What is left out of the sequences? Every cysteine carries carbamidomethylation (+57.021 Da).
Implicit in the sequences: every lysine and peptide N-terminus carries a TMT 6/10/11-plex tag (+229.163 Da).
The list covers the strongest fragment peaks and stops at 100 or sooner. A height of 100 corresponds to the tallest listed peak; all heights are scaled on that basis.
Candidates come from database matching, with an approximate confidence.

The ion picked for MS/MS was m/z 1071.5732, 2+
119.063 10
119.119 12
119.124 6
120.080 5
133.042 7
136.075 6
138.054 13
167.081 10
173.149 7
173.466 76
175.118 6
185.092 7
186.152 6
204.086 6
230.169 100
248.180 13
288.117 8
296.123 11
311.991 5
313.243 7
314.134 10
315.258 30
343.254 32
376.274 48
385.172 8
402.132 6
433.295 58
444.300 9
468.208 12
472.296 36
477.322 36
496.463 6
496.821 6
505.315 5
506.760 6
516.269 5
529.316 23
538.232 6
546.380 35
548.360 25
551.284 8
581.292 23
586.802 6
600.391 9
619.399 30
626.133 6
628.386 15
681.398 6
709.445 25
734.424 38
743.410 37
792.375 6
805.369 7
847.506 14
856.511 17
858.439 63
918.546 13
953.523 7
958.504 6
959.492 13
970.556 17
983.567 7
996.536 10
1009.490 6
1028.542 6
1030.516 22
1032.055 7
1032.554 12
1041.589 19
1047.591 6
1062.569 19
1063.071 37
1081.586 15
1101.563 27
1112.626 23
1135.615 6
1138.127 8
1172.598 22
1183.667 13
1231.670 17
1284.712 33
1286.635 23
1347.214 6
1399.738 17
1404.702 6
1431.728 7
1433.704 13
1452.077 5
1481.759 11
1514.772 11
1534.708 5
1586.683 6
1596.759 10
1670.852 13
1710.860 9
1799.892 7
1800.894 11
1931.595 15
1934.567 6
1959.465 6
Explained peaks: 376.274 = y1 +K, 433.295 = y2 +G, 546.380 = y3 +L, 709.445 = y4 +Y, 856.511 = y5 +F, 970.556 = y6 +N, 1041.589 = y7 +A, 1112.626 = y8 +A, 1183.667 = y9 +A, 1284.712 = y10 +T, 1399.738 = y11 +D, 1514.772 = y12 +D, 1670.852 = y14 +GV, 1799.892 = y15 +E, 343.254 = b1 +I, 472.296 = b2 +E, 529.316 = b3 +G, 628.386 = b4 +V, 743.410 = b5 +D, 858.439 = b6 +D, 959.492 = b7 +T, 1030.516 = b8 +A, 1101.563 = b9 +A, 1172.598 = b10 +A, 1286.635 = b11 +N, 1433.704 = b12 +F, 1596.759 = b13 +Y, 953.523 = y6-NH3, 315.258 = a1, 444.300 = a2, 600.391 = a4, 1062.569 = prec-H2O(2+), 1063.071 = prec-NH3(2+), 288.117 = internal DTA, 120.080 = imm F, 136.075 = imm Y, 230.169 = intact tag, 1800.894 = y15 iso1
Peptide call: IEGVDDTAAANFYLGK (99%)
Calculated monoisotopic mass: 2141.1410 Da | Precursor error: -4.3 ppm | Explained intensity: 57% | Bond coverage: 15 of 15 | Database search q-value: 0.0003 | Source protein: 60S ribosomal protein l33-like protein (CTHT_0057640, G0SCL3) | Taxon: Chaetomium thermophilum | Measured neutral mass: 2141.132 Da | Residues the ladder does not order: none

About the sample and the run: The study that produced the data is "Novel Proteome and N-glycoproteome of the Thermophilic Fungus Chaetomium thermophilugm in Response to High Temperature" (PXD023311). Biological source: Thermochaetoides thermophila. Conditions of this sample: strain: CGMCC 3.17990; material: mycelium; medium: CCM medium; time: 3 days growth; temperature: 30, 50 and 55 °C mixed in one TMT set; fraction: 8. The protease used was trypsin. These are HCD spectra acquired on Q Exactive Plus.